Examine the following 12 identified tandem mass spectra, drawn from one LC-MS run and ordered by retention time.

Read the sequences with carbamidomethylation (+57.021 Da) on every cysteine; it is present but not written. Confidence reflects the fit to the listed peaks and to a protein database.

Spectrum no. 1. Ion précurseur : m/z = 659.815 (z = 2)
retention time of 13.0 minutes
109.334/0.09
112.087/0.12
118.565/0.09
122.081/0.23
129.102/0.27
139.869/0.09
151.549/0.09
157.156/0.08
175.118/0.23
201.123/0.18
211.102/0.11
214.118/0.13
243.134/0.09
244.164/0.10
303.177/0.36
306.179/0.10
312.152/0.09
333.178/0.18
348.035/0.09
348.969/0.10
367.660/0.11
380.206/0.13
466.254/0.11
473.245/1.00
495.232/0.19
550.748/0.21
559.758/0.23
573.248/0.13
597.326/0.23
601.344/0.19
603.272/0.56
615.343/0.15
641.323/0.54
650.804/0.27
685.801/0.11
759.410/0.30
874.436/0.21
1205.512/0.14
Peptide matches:
1. LSEDDGTKPGSGR | 99%
PTMs: none
Formula: C52H87N17O23
Theoretical neutral mass: 1317.6161 Da
Order not shown by the fragments: G6-T7, P9-G12
Ions assigned:
109.334/0.09 n/a
112.087/0.12 imm(R-NH3)
118.565/0.09 n/a
122.081/0.23 n/a
129.102/0.27 n/a
139.869/0.09 n/a
151.549/0.09 n/a
157.156/0.08 n/a
175.118/0.23 y1
201.123/0.18 b2
211.102/0.11 n/a
214.118/0.13 n/a
243.134/0.09 n/a
244.164/0.10 n/a
303.177/0.36 n/a
306.179/0.10 n/a
312.152/0.09 b3-H2O
333.178/0.18 n/a
348.035/0.09 n/a
348.969/0.10 n/a
367.660/0.11 n/a
380.206/0.13 y8++
466.254/0.11 n/a
473.245/1.00 y5
495.232/0.19 y10++
550.748/0.21 y11-H2O++
559.758/0.23 y11++
573.248/0.13 n/a
597.326/0.23 n/a
601.344/0.19 y6
603.272/0.56 y12++
615.343/0.15 n/a
641.323/0.54 n/a
650.804/0.27 precursor-H2O++
685.801/0.11 n/a
759.410/0.30 y8
874.436/0.21 y9
1205.512/0.14 n/a

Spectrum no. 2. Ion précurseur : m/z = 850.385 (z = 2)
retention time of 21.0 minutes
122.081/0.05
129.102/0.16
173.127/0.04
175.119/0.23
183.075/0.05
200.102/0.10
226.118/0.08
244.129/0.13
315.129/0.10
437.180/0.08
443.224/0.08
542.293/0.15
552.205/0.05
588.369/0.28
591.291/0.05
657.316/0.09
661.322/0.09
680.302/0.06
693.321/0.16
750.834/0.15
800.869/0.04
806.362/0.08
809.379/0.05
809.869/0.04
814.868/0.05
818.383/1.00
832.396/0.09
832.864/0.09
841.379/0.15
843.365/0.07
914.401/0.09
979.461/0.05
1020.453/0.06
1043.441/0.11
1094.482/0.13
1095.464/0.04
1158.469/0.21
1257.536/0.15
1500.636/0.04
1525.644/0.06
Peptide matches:
1. AQDKVDEAYKDM[+15.9949]DR | 99%
PTMs: oxidation on M12
Formula: C69H110N20O28S
Theoretical neutral mass: 1698.7519 Da
Order not shown by the fragments: M12-D13
Ions assigned:
122.081/0.05 n/a
129.102/0.16 n/a
173.127/0.04 n/a
175.119/0.23 y1
183.075/0.05 b2-NH3
200.102/0.10 b2
226.118/0.08 n/a
244.129/0.13 DK internal
315.129/0.10 b3
437.180/0.08 y3
443.224/0.08 b4
542.293/0.15 b5
552.205/0.05 y4
588.369/0.28 n/a
591.291/0.05 n/a
657.316/0.09 b6
661.322/0.09 y11-CH4SO++
680.302/0.06 y5
693.321/0.16 y11++
750.834/0.15 y12++
800.869/0.04 n/a
806.362/0.08 n/a
809.379/0.05 n/a
809.869/0.04 n/a
814.868/0.05 y13++
818.383/1.00 precursor-CH4SO++
832.396/0.09 n/a
832.864/0.09 n/a
841.379/0.15 precursor-H2O++
843.365/0.07 y6
914.401/0.09 y7
979.461/0.05 n/a
1020.453/0.06 b9
1043.441/0.11 y8
1094.482/0.13 n/a
1095.464/0.04 n/a
1158.469/0.21 y9
1257.536/0.15 y10
1500.636/0.04 n/a
1525.644/0.06 b13

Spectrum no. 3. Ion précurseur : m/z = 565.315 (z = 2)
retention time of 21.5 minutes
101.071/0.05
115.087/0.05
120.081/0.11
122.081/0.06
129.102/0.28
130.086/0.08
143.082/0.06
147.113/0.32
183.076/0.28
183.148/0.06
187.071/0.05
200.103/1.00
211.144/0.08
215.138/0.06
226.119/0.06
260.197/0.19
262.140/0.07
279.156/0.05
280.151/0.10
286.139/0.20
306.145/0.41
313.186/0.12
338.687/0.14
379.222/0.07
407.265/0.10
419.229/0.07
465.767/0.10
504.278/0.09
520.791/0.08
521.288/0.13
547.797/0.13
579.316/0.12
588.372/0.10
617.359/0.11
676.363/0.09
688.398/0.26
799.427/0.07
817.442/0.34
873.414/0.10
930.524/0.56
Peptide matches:
1. AQIEALNKDK | 99%
PTMs: none
Formula: C48H84N14O17
Theoretical neutral mass: 1128.6139 Da
Order not shown by the fragments: A1-Q2, N7-K8
Ions assigned:
101.071/0.05 imm(Q)
115.087/0.05 n/a
120.081/0.11 n/a
122.081/0.06 n/a
129.102/0.28 y1-H2O
130.086/0.08 y1-NH3
143.082/0.06 n/a
147.113/0.32 y1
183.076/0.28 b2-NH3
183.148/0.06 n/a
187.071/0.05 n/a
200.103/1.00 b2
211.144/0.08 n/a
215.138/0.06 n/a
226.119/0.06 n/a
260.197/0.19 n/a
262.140/0.07 y2
279.156/0.05 n/a
280.151/0.10 n/a
286.139/0.20 n/a
306.145/0.41 n/a
313.186/0.12 b3
338.687/0.14 n/a
379.222/0.07 n/a
407.265/0.10 n/a
419.229/0.07 n/a
465.767/0.10 y8++
504.278/0.09 y4
520.791/0.08 y9-H2O++
521.288/0.13 n/a
547.797/0.13 n/a
579.316/0.12 n/a
588.372/0.10 n/a
617.359/0.11 y5
676.363/0.09 n/a
688.398/0.26 y6
799.427/0.07 y7-H2O
817.442/0.34 y7
873.414/0.10 n/a
930.524/0.56 y8

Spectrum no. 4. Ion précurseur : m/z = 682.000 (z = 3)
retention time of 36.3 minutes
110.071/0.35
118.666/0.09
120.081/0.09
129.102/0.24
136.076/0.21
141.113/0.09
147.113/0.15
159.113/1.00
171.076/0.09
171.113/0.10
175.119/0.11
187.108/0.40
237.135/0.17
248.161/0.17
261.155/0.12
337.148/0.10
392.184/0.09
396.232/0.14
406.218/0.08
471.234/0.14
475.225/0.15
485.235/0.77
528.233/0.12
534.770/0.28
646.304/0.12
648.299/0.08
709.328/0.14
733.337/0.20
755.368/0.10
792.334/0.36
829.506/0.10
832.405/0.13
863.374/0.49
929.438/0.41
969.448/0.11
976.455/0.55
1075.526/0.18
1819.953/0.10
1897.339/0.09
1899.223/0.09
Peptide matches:
1. SVSTDKDVHVIAGSEEEGGK | 90%
PTMs: none
Formula: C84H138N24O35
Theoretical neutral mass: 2042.9756 Da
Order not shown by the fragments: S1-V2, S3-D7, G13-E17
Ions assigned:
110.071/0.35 imm(H)
118.666/0.09 n/a
120.081/0.09 n/a
129.102/0.24 y1-H2O
136.076/0.21 n/a
141.113/0.09 n/a
147.113/0.15 y1
159.113/1.00 a2
171.076/0.09 n/a
171.113/0.10 n/a
175.119/0.11 n/a
187.108/0.40 b2
237.135/0.17 VH internal
248.161/0.17 n/a
261.155/0.12 y3
337.148/0.10 n/a
392.184/0.09 n/a
396.232/0.14 n/a
406.218/0.08 n/a
471.234/0.14 n/a
475.225/0.15 n/a
485.235/0.77 b9++
528.233/0.12 n/a
534.770/0.28 b10++
646.304/0.12 n/a
648.299/0.08 n/a
709.328/0.14 n/a
733.337/0.20 b7
755.368/0.10 n/a
792.334/0.36 y8
829.506/0.10 n/a
832.405/0.13 b8
863.374/0.49 y9
929.438/0.41 y18++
969.448/0.11 n/a
976.455/0.55 y10
1075.526/0.18 y11
1819.953/0.10 n/a
1897.339/0.09 n/a
1899.223/0.09 n/a

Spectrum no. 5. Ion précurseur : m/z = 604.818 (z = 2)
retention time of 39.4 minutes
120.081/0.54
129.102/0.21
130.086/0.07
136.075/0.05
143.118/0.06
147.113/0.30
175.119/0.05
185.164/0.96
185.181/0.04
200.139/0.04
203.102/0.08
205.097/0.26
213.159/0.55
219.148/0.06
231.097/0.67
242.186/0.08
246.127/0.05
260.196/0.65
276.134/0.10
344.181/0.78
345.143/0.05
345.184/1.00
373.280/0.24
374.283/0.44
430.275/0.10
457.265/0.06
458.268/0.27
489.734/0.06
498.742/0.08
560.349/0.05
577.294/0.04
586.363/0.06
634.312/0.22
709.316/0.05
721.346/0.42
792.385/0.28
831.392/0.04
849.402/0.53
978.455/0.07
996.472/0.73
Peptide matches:
1. LVFGASGSNGTAK | 99%
PTMs: none
Formula: C52H85N15O18
Theoretical neutral mass: 1207.6197 Da
Order not shown by the fragments: L1-V2, S8-A12
Ions assigned:
120.081/0.54 imm(F)
129.102/0.21 y1-H2O
130.086/0.07 y1-NH3
136.075/0.05 n/a
143.118/0.06 n/a
147.113/0.30 y1
175.119/0.05 n/a
185.164/0.96 a2
185.181/0.04 n/a
200.139/0.04 y2-H2O
203.102/0.08 n/a
205.097/0.26 FG internal
213.159/0.55 b2
219.148/0.06 n/a
231.097/0.67 n/a
242.186/0.08 n/a
246.127/0.05 n/a
260.196/0.65 n/a
276.134/0.10 FGA internal
344.181/0.78 n/a
345.143/0.05 n/a
345.184/1.00 n/a
373.280/0.24 n/a
374.283/0.44 n/a
430.275/0.10 n/a
457.265/0.06 n/a
458.268/0.27 n/a
489.734/0.06 y11-H2O++
498.742/0.08 y11++
560.349/0.05 n/a
577.294/0.04 y6
586.363/0.06 n/a
634.312/0.22 y7
709.316/0.05 n/a
721.346/0.42 y8
792.385/0.28 y9
831.392/0.04 y10-H2O
849.402/0.53 y10
978.455/0.07 y11-H2O
996.472/0.73 y11

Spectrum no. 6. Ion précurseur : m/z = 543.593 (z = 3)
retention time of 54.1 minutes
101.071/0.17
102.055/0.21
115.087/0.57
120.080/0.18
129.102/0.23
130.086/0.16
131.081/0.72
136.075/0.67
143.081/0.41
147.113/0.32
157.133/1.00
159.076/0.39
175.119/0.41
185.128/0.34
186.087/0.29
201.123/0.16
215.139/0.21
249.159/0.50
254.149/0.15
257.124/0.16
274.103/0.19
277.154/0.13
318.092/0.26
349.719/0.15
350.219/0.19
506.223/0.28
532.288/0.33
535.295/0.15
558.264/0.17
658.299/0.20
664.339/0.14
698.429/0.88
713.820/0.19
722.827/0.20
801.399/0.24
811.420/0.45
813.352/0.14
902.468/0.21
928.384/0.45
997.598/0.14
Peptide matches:
1. AIEAEDAQHNDFLR | 90%
PTMs: none
Formula: C69H105N21O25
Theoretical neutral mass: 1627.7590 Da
Order not shown by the fragments: A1-I2, A4-E5, D6-Q8, N10-L13
Ions assigned:
101.071/0.17 imm(Q)
102.055/0.21 imm(E)
115.087/0.57 n/a
120.080/0.18 imm(F)
129.102/0.23 n/a
130.086/0.16 n/a
131.081/0.72 n/a
136.075/0.67 n/a
143.081/0.41 n/a
147.113/0.32 n/a
157.133/1.00 a2
159.076/0.39 n/a
175.119/0.41 y1
185.128/0.34 b2
186.087/0.29 n/a
201.123/0.16 n/a
215.139/0.21 n/a
249.159/0.50 n/a
254.149/0.15 n/a
257.124/0.16 n/a
274.103/0.19 n/a
277.154/0.13 n/a
318.092/0.26 n/a
349.719/0.15 n/a
350.219/0.19 n/a
506.223/0.28 n/a
532.288/0.33 y4-H2O
535.295/0.15 n/a
558.264/0.17 y9++
658.299/0.20 y11++
664.339/0.14 y5
698.429/0.88 n/a
713.820/0.19 y12-H2O++
722.827/0.20 y12++
801.399/0.24 y6
811.420/0.45 n/a
813.352/0.14 n/a
902.468/0.21 n/a
928.384/0.45 n/a
997.598/0.14 n/a

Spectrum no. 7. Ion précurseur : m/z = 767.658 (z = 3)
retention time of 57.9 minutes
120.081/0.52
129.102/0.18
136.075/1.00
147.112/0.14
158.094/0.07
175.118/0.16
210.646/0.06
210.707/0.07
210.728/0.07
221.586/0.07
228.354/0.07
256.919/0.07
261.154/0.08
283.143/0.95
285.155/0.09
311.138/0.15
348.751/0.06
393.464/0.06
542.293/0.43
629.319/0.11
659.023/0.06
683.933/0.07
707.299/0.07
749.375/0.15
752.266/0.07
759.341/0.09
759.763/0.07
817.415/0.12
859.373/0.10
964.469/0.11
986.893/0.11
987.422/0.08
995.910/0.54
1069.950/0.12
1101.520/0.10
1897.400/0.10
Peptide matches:
1. YFGTDDDEQEHFSTSPPSNK | 90%
PTMs: none
Formula: C99H137N25O39
Theoretical neutral mass: 2299.9505 Da
Order not shown by the fragments: Y1-F2, G3-D5, D6-E10, S13-T14, P16-S18
Ions assigned:
120.081/0.52 imm(F)
129.102/0.18 y1-H2O
136.075/1.00 imm(Y)
147.112/0.14 y1
158.094/0.07 n/a
175.118/0.16 n/a
210.646/0.06 n/a
210.707/0.07 n/a
210.728/0.07 n/a
221.586/0.07 n/a
228.354/0.07 n/a
256.919/0.07 n/a
261.154/0.08 y2
283.143/0.95 a2
285.155/0.09 n/a
311.138/0.15 b2
348.751/0.06 n/a
393.464/0.06 n/a
542.293/0.43 y5
629.319/0.11 y6
659.023/0.06 n/a
683.933/0.07 n/a
707.299/0.07 n/a
749.375/0.15 n/a
752.266/0.07 n/a
759.341/0.09 n/a
759.763/0.07 n/a
817.415/0.12 y8
859.373/0.10 y15++
964.469/0.11 y9
986.893/0.11 y18-H2O++
987.422/0.08 n/a
995.910/0.54 y18++
1069.950/0.12 n/a
1101.520/0.10 y10
1897.400/0.10 n/a

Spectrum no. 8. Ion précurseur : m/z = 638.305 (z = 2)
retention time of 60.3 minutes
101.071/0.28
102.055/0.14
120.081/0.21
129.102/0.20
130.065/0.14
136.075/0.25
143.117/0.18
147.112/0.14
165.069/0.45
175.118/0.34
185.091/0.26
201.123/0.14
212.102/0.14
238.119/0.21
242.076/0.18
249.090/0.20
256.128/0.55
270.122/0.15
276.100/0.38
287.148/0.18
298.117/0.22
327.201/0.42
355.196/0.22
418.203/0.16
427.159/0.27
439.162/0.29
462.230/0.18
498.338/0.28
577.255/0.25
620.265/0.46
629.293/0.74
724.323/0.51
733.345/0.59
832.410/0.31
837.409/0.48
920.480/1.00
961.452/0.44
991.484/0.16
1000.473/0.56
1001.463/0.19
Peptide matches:
1. QWEVLSDNER | 99%
PTMs: none
Formula: C54H82N16O20
Theoretical neutral mass: 1274.5891 Da
Order not shown by the fragments: Q1-W2, S6-D7, N8-E9
Ions assigned:
101.071/0.28 a1
102.055/0.14 imm(E)
120.081/0.21 n/a
129.102/0.20 n/a
130.065/0.14 n/a
136.075/0.25 n/a
143.117/0.18 n/a
147.112/0.14 n/a
165.069/0.45 n/a
175.118/0.34 y1
185.091/0.26 n/a
201.123/0.14 n/a
212.102/0.14 n/a
238.119/0.21 n/a
242.076/0.18 n/a
249.090/0.20 n/a
256.128/0.55 n/a
270.122/0.15 n/a
276.100/0.38 n/a
287.148/0.18 a2
298.117/0.22 b2-NH3
327.201/0.42 n/a
355.196/0.22 n/a
418.203/0.16 y3
427.159/0.27 b3-NH3
439.162/0.29 n/a
462.230/0.18 n/a
498.338/0.28 n/a
577.255/0.25 n/a
620.265/0.46 y5
629.293/0.74 precursor-H2O++
724.323/0.51 n/a
733.345/0.59 y6
832.410/0.31 y7
837.409/0.48 n/a
920.480/1.00 n/a
961.452/0.44 y8
991.484/0.16 n/a
1000.473/0.56 n/a
1001.463/0.19 n/a
Looks chimeric with: M[+15.9949]QYLFDETGR (2+), giving b2 = 276.100 | b3 = 439.162 | y4 = 462.230 | y5 = 577.255 | y6 = 724.323 | y7 = 837.409 | y8 = 1000.473

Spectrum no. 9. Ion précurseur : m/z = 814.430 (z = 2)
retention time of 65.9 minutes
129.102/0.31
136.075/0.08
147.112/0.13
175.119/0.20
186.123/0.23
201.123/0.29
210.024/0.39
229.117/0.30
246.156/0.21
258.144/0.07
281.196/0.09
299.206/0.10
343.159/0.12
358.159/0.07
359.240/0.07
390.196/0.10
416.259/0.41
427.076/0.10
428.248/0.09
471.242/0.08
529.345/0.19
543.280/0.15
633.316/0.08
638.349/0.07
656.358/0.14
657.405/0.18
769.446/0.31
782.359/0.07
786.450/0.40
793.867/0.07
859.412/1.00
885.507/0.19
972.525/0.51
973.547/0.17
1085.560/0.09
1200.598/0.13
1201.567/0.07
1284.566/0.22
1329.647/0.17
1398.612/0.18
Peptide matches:
1. GKIEDLLPEGSVNEK | 99%
PTMs: none
Formula: C70H118N18O26
Theoretical neutral mass: 1626.8465 Da
Order not shown by the fragments: G1-K2, P8-E9, G10-V12, N13-E14
Ions assigned:
129.102/0.31 y1-H2O
136.075/0.08 n/a
147.112/0.13 y1
175.119/0.20 n/a
186.123/0.23 b2
201.123/0.29 n/a
210.024/0.39 n/a
229.117/0.30 n/a
246.156/0.21 n/a
258.144/0.07 y2-H2O
281.196/0.09 b3-H2O
299.206/0.10 b3
343.159/0.12 VNE internal
358.159/0.07 IED internal
359.240/0.07 n/a
390.196/0.10 y3
416.259/0.41 n/a
427.076/0.10 n/a
428.248/0.09 b4
471.242/0.08 IEDL internal
529.345/0.19 n/a
543.280/0.15 b5
633.316/0.08 y6
638.349/0.07 b6-H2O
656.358/0.14 b6
657.405/0.18 n/a
769.446/0.31 b7
782.359/0.07 n/a
786.450/0.40 n/a
793.867/0.07 n/a
859.412/1.00 y8
885.507/0.19 n/a
972.525/0.51 n/a
973.547/0.17 n/a
1085.560/0.09 n/a
1200.598/0.13 y11
1201.567/0.07 n/a
1284.566/0.22 n/a
1329.647/0.17 y12
1398.612/0.18 n/a

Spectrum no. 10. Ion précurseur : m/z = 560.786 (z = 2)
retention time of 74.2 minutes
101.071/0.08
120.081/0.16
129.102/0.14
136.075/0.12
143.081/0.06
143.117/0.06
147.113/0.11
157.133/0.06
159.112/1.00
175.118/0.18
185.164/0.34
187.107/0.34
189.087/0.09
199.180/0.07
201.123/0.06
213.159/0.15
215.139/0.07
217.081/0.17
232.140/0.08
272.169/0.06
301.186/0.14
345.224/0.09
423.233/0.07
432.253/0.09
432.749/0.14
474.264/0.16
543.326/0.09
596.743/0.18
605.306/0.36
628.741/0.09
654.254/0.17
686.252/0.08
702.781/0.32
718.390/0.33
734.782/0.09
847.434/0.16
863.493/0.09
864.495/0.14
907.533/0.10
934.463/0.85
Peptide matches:
1. SVSELMELGR | 99%
PTMs: none
Formula: C46H81N13O17S
Theoretical neutral mass: 1119.5594 Da
Order not shown by the fragments: S1-V2
Ions assigned:
101.071/0.08 n/a
120.081/0.16 n/a
129.102/0.14 n/a
136.075/0.12 n/a
143.081/0.06 n/a
143.117/0.06 n/a
147.113/0.11 n/a
157.133/0.06 n/a
159.112/1.00 a2
175.118/0.18 y1
185.164/0.34 n/a
187.107/0.34 b2
189.087/0.09 SE-CO internal
199.180/0.07 n/a
201.123/0.06 n/a
213.159/0.15 n/a
215.139/0.07 n/a
217.081/0.17 SE internal
232.140/0.08 y2
272.169/0.06 n/a
301.186/0.14 n/a
345.224/0.09 y3
423.233/0.07 n/a
432.253/0.09 n/a
432.749/0.14 n/a
474.264/0.16 y4
543.326/0.09 n/a
596.743/0.18 n/a
605.306/0.36 y5
628.741/0.09 n/a
654.254/0.17 n/a
686.252/0.08 n/a
702.781/0.32 n/a
718.390/0.33 y6
734.782/0.09 n/a
847.434/0.16 y7
863.493/0.09 n/a
864.495/0.14 n/a
907.533/0.10 n/a
934.463/0.85 y8

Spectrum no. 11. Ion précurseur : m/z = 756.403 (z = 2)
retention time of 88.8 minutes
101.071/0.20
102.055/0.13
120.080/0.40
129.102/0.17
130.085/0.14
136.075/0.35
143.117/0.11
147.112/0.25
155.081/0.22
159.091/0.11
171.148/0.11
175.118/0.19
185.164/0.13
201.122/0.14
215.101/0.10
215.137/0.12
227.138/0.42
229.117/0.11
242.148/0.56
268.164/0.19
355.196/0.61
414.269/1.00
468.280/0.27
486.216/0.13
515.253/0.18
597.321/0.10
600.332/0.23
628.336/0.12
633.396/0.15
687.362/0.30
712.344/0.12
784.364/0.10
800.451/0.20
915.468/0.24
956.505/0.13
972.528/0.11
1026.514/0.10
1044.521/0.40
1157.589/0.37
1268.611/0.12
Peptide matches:
1. [+42.0106]-ALQLEDLSGEPGLK | 99%
PTMs: acetylation on the N-terminus
Formula: C66H110N16O24
Theoretical neutral mass: 1510.7879 Da
Order not shown by the fragments: A1-L2, G9-E10, P11-L13
Ions assigned:
101.071/0.20 imm(Q)
102.055/0.13 imm(E)
120.080/0.40 n/a
129.102/0.17 y1-H2O
130.085/0.14 y1-NH3
136.075/0.35 n/a
143.117/0.11 n/a
147.112/0.25 y1
155.081/0.22 PG internal
159.091/0.11 n/a
171.148/0.11 n/a
175.118/0.19 n/a
185.164/0.13 n/a
201.122/0.14 LS internal
215.101/0.10 n/a
215.137/0.12 n/a
227.138/0.42 b2
229.117/0.11 DL internal
242.148/0.56 LQ internal
268.164/0.19 PGL internal
355.196/0.61 b3
414.269/1.00 y4
468.280/0.27 b4
486.216/0.13 QLED internal
515.253/0.18 n/a
597.321/0.10 b5
600.332/0.23 y6
628.336/0.12 n/a
633.396/0.15 n/a
687.362/0.30 y7
712.344/0.12 b6
784.364/0.10 n/a
800.451/0.20 y8
915.468/0.24 y9
956.505/0.13 n/a
972.528/0.11 n/a
1026.514/0.10 y10-H2O
1044.521/0.40 y10
1157.589/0.37 y11
1268.611/0.12 n/a

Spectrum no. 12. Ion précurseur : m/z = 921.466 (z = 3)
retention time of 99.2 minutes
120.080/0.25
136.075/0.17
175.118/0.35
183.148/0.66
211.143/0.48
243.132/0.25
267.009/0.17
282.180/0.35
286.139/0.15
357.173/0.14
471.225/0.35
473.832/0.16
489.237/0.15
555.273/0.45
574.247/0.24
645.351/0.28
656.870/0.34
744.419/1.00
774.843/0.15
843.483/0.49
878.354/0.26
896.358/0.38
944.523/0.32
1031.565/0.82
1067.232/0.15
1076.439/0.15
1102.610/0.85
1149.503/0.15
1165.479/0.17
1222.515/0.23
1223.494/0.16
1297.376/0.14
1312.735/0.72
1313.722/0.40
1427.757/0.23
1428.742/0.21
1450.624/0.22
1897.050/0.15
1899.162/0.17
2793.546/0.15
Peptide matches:
1. ELVM[+15.9949]YDEPTAGLDPIASTVVEDLIR | 99%
PTMs: oxidation on M4
Formula: C121H196N28O43S
Theoretical neutral mass: 2761.3732 Da
Order not shown by the fragments: E1-L2, V3-M4, Y5-E7, P8-A10, P14-I15, E21-I24
Ions assigned:
120.080/0.25 n/a
136.075/0.17 imm(Y)
175.118/0.35 y1
183.148/0.66 PI-CO internal
211.143/0.48 PI internal
243.132/0.25 b2
267.009/0.17 n/a
282.180/0.35 PIA internal
286.139/0.15 GLD internal
357.173/0.14 AGLD internal
471.225/0.35 b4-H2O
473.832/0.16 n/a
489.237/0.15 b4
555.273/0.45 PTAGLD internal
574.247/0.24 n/a
645.351/0.28 y5
656.870/0.34 y12++
744.419/1.00 y6
774.843/0.15 n/a
843.483/0.49 y7
878.354/0.26 b7-H2O
896.358/0.38 b7
944.523/0.32 y8
1031.565/0.82 y9
1067.232/0.15 n/a
1076.439/0.15 b9-H2O
1102.610/0.85 y10
1149.503/0.15 n/a
1165.479/0.17 b10
1222.515/0.23 b11
1223.494/0.16 n/a
1297.376/0.14 n/a
1312.735/0.72 y12
1313.722/0.40 n/a
1427.757/0.23 y13
1428.742/0.21 n/a
1450.624/0.22 b13
1897.050/0.15 n/a
1899.162/0.17 n/a
2793.546/0.15 n/a

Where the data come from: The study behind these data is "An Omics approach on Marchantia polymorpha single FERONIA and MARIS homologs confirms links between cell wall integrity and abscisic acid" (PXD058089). Species of origin: Marchantia polymorpha. Experimental condition: run type: fraction series; material: thallus with rhizoids; pooled conditions: Tak-1, Tak-2, Mpfer-1, Mpmri-1; extract: strong cation exchange fractionation; fraction: SCX fraction 6. The digest was prepared with trypsin. Instrument = Q Exactive Plus; fragmentation = HCD.